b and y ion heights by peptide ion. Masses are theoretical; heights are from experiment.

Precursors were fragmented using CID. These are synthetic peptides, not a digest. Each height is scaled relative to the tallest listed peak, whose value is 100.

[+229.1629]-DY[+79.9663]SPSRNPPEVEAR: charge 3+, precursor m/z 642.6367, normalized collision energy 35
246.156:24 y(2),345.197:4 b(1),375.199:1 y(3),
399.211:5 y(7)(2+),474.267:9 y(4),508.226:13 b(6)(2+),
534.283:6 y(9)(2+),565.247:43 b(7)(2+),577.799:3 y(10)(2+),
588.227:2 b(2),603.310:2 y(5),613.774:3 b(8)(2+),
626.326:5 y(11)(2+),675.259:5 b(3),700.362:8 y(6),
726.822:24 b(10)(2+),776.356:7 b(11)(2+),791.357:14 y(13)(2+),
797.415:36 y(7),840.877:100 b(12)(2+),859.344:2 b(5),
876.396:12 b(13)(2+),911.458:14 y(8),1015.445:2 b(6),
1129.488:5 b(7)

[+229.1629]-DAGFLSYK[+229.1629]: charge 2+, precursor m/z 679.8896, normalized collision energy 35
345.197:69 b(1),376.276:47 y(1),416.234:27 b(2),
443.765:6 y(5)(2+),472.276:4 y(6)(2+),473.256:36 b(3),
539.339:46 y(2),620.324:75 b(4),626.371:100 y(3),
733.408:59 b(5),739.455:64 y(4),820.440:36 b(6),
886.524:25 y(5),943.545:51 y(6),983.504:14 b(7),
1014.582:63 y(7)

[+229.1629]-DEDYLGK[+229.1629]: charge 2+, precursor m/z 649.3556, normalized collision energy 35
345.197:21 b(1),376.276:8 y(1),433.297:30 y(2),
474.240:15 b(2),546.381:17 y(3),589.267:100 b(3),
709.445:91 y(4),752.330:19 b(4),824.472:17 y(5),
865.414:17 b(5),922.436:7 b(6),953.514:14 y(6)

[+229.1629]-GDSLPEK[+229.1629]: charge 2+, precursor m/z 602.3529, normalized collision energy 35
287.192:7 b(1),376.276:97 y(1),401.747:5 y(5)(2+),
402.219:100 b(2),459.261:3 y(6)(2+),489.251:85 b(3),
505.318:11 y(2),699.387:3 b(5),715.455:22 y(4),
802.487:87 y(5),828.430:33 b(6),917.514:7 y(6)

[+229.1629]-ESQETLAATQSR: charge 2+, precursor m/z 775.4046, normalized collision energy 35
262.151:4 y(2),317.169:2 y(6)(2+),359.213:48 b(1),
390.210:5 y(3),446.245:22 b(2),491.257:25 y(4),
562.294:38 y(5),574.303:32 b(3),633.331:45 y(6),
703.346:69 b(4),746.416:33 y(7),804.394:62 b(5),
847.463:87 y(8),917.478:65 b(6),976.506:40 y(9),
988.515:86 b(7),1059.552:62 b(8),1104.564:24 y(10),
1160.600:20 b(9),1191.596:100 y(11),1288.658:12 b(10),
1375.690:24 b(11)

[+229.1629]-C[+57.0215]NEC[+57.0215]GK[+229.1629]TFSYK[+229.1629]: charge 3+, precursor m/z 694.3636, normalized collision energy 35
313.689:3 y(3)(2+),376.276:40 y(1),390.201:17 b(1),
504.244:20 b(2),539.339:40 y(2),604.302:100 b(6)(2+),
616.376:30 y(6)(2+),626.371:60 y(3),633.286:57 b(3),
644.887:33 y(7)(2+),654.826:80 b(7)(2+),724.902:77 y(8)(2+),
728.360:43 b(8)(2+),771.876:50 b(9)(2+),773.440:67 y(4),
789.424:33 y(9)(2+),793.317:17 b(4),846.445:83 y(10)(2+),
850.339:10 b(5),853.408:33 b(10)(2+),874.487:50 y(5),
1207.596:3 b(6),1231.745:13 y(6),1308.644:3 b(7)

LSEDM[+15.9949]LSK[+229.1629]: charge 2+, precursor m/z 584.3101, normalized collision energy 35
201.123:2 b(2),330.166:3 b(3),362.217:3 y(4)(2+),
376.276:48 y(1),419.731:3 y(5)(2+),445.193:13 b(4),
463.308:100 y(2),484.252:14 y(6)(2+),527.768:19 y(7)(2+),
576.392:39 y(3),592.228:7 b(5),705.312:21 b(6),
723.427:17 y(4),792.344:8 b(7),838.454:16 y(5),
967.497:2 y(6)

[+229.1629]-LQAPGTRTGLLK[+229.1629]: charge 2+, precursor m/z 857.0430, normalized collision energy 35
343.254:32 b(1),376.276:22 y(1),471.313:63 b(2),
477.290:2 b(7)(2+),489.360:13 y(2),527.814:2 b(8)(2+),
542.350:50 b(3),556.325:2 b(9)(2+),586.372:20 y(9)(2+),
602.444:2 y(3),612.867:8 b(10)(2+),621.890:13 y(10)(2+),
639.403:4 b(4),659.465:11 y(4),669.409:18 b(11)(2+),
685.919:14 y(11)(2+),696.424:3 b(5),760.513:18 y(5),
797.472:3 b(6),916.614:3 y(6),953.573:9 b(7),
1017.662:4 y(7),1054.621:2 b(8),1074.683:6 y(8),
1111.642:8 b(9),1171.736:100 y(9),1224.726:9 b(10),
1242.773:30 y(10),1337.810:24 b(11),1370.832:22 y(11)

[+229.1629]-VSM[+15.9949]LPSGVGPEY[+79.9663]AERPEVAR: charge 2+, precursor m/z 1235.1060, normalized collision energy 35
345.224:5 y(3),416.271:13 b(2),474.267:7 y(4),
563.306:30 b(3),571.320:49 y(5),676.390:49 b(4),
698.816:3 y(11)(2+),727.421:62 y(6),773.443:5 b(5),
805.372:5 y(14)(2+),848.888:11 y(15)(2+),856.464:8 y(7),
860.475:17 b(6),897.415:14 y(16)(2+),917.496:20 b(7),
927.501:13 y(8),949.950:7 b(15)(2+),953.957:12 y(17)(2+),
998.476:11 b(16)(2+),1016.565:56 b(8),1027.474:10 y(18)(2+),
1062.997:9 b(17)(2+),1070.990:59 y(19)(2+),1073.586:24 b(9),
1112.532:15 b(18)(2+),1148.050:25 b(19)(2+),1170.530:100 y(9),
1299.573:35 y(10),1396.626:14 y(11),1453.647:63 y(12),
1542.711:7 b(12),1552.716:10 y(13),1609.737:22 y(14),
1613.748:2 b(13),1696.769:27 y(15),1742.791:39 b(14),
1793.822:85 y(16),1898.892:20 b(15),1906.906:15 y(17),
1995.945:1 b(16)

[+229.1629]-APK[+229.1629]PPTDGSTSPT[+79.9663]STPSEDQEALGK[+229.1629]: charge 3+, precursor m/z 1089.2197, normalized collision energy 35
376.276:3 y(1),378.263:2 b(3)(2+),433.297:5 y(2),
546.381:3 y(3),583.353:36 b(7)(2+),603.314:1 y(9)(2+),
611.863:2 b(8)(2+),617.418:6 y(4),651.841:3 y(10)(2+),
655.379:2 b(9)(2+),702.364:3 y(11)(2+),705.903:1 b(10)(2+),
745.880:1 y(12)(2+),746.461:3 y(5),749.419:2 b(11)(2+),
755.518:12 b(3),797.946:2 b(12)(2+),836.387:2 y(13)(2+),
852.571:1 b(4),874.520:9 y(6),884.914:4 y(14)(2+),
888.453:3 b(13)(2+),928.430:2 y(15)(2+),931.969:2 b(14)(2+),
949.624:1 b(5),978.954:2 y(16)(2+),982.493:1 b(15)(2+),
989.547:6 y(7),1022.470:2 y(17)(2+),1031.019:5 b(16)(2+),
1050.671:100 b(6),1074.535:2 b(17)(2+),1118.589:2 y(8),
1139.056:4 b(18)(2+),1165.698:5 b(7),1196.570:4 b(19)(2+),
1205.621:2 y(9),1207.544:2 y(21)(2+),1222.720:2 b(8),
1256.070:6 y(22)(2+),1260.599:1 b(20)(2+),1302.674:24 y(10),
1309.752:1 b(9),1325.120:1 b(21)(2+),1360.639:1 b(22)(2+),
1403.722:4 y(11),1417.181:1 b(23)(2+),1434.699:3 y(23)(2+),
1445.692:2 b(24)(2+),1483.226:3 y(24)(2+),1490.754:3 y(12),
1497.831:1 b(11),1768.820:4 y(14),1775.898:4 b(13)

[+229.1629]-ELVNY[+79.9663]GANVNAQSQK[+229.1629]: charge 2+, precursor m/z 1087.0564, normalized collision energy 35
359.213:40 b(1),376.276:35 y(1),472.297:53 b(2),
504.334:24 y(2),559.312:3 y(8)(2+),571.365:75 b(3),
591.366:47 y(3),623.341:2 y(10)(2+),685.408:35 b(4),
719.425:30 y(4),744.856:4 y(11)(2+),790.462:43 y(5),
801.877:5 y(12)(2+),851.412:2 y(13)(2+),904.505:100 y(6),
907.954:6 y(14)(2+),928.438:47 b(5),985.459:25 b(6),
1003.573:43 y(7),1056.496:62 b(7),1117.616:51 y(8),
1170.539:42 b(8),1188.653:19 y(9),1245.675:65 y(10),
1269.608:55 b(9),1383.651:34 b(10),1454.688:27 b(11),
1488.705:27 y(11),1582.746:29 b(12),1602.747:59 y(12),
1669.778:1 b(13),1701.816:28 y(13),1797.837:17 b(14),
1814.900:20 y(14)

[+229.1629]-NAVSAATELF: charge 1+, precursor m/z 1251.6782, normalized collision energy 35
415.250:13 b(2),514.319:25 b(3),601.351:21 b(4),
672.388:27 b(5),743.425:45 b(6),844.473:28 b(7),
973.515:100 b(8),1086.599:96 b(9)

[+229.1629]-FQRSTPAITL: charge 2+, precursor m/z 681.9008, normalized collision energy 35
233.150:6 y(2),377.239:4 b(1),425.243:6 b(5)(2+),
473.769:3 b(6)(2+),493.785:1 y(9)(2+),505.297:3 b(2),
509.288:72 b(7)(2+),514.324:7 y(5),565.830:100 b(8)(2+),
615.371:1 y(6),616.353:54 b(9)(2+),661.398:4 b(3),
748.430:2 b(4),849.478:13 b(5),858.504:2 y(8),
986.563:5 y(9),1017.568:18 b(7),1130.652:20 b(8)

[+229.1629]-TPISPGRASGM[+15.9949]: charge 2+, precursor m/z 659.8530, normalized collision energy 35
331.218:8 b(1),469.785:1 b(7)(2+),541.355:2 b(3),
577.330:2 b(10)(2+),628.387:100 b(4),691.319:1 y(7),
778.351:1 y(8),988.488:12 y(10)